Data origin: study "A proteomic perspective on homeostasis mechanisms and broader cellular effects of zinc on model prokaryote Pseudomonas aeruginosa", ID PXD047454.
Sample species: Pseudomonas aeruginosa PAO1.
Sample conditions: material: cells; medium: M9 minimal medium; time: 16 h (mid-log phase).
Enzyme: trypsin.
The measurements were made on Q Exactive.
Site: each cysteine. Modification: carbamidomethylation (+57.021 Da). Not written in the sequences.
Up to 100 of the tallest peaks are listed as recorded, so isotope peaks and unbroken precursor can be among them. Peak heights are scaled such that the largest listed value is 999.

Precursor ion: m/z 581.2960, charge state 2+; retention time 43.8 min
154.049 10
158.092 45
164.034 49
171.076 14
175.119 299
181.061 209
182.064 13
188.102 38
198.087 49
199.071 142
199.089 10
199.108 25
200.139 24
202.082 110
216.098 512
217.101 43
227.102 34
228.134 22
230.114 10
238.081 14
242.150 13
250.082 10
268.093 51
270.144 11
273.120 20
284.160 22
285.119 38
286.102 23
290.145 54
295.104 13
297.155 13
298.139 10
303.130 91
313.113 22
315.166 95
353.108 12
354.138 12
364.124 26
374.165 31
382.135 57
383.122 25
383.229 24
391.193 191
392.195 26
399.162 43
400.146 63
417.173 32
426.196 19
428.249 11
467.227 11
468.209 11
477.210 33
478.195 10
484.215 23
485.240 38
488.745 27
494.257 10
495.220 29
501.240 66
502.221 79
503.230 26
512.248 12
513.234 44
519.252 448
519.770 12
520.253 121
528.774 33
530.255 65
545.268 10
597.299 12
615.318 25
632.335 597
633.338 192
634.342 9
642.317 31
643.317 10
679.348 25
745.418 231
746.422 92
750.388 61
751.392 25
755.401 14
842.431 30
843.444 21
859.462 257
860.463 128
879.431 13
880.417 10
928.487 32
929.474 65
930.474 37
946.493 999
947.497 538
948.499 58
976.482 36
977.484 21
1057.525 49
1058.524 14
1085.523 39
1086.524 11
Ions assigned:
946.49 y8
632.34 y5
947.50 y8 isotope
216.10 b2
519.25 y4
175.12 y1
859.46 y7
745.42 y6
633.34 y5 isotope
391.19 y3
199.07 b2-NH3
860.46 y7 isotope
520.25 y4 isotope
202.08 internal-SN
315.17 internal-SNL
746.42 y6 isotope
303.13 b3
502.22 y4-NH3
501.24 y4-H2O
530.26 b5
929.47 y8-NH3
400.15 b4-NH3
948.50 y8 2nd isotope
290.15 y2
1057.53 y9-NH3
198.09 b2-H2O
158.09 y1-NH3
513.23 b5-NH3
399.16 b4-H2O
217.10 b2 isotope
188.10 a2
285.12 b3-H2O
930.47 y8-NH3 isotope
528.77 y9-H2O 2+
417.17 b4
928.49 y8-H2O
374.17 y3-NH3
842.43 y7-NH3
392.20 y3 isotope
200.14 internal-NL-CO
286.10 b3-NH3
228.13 internal-NL
273.12 y2-NH3
1058.52 y9-NH3 isotope
297.16 internal-SNL-H2O
242.15 internal-IQ
512.25 b5-H2O
428.25 internal-SNLI
199.09 b2-H2O isotope
230.11 internal-QT
634.34 y5 2nd isotope
Peptide: SQSNLIQTDR [99%]
PTMs: none | Elemental formula: C46H80N16O19 | Calculated mass: 1160.5786 Da | Bonds covered: 8 of 9 | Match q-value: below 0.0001 | Protein's organism: Pseudomonas aeruginosa | Measured neutral mass: 1160.577 Da | Order not shown by the fragments: S1-Q2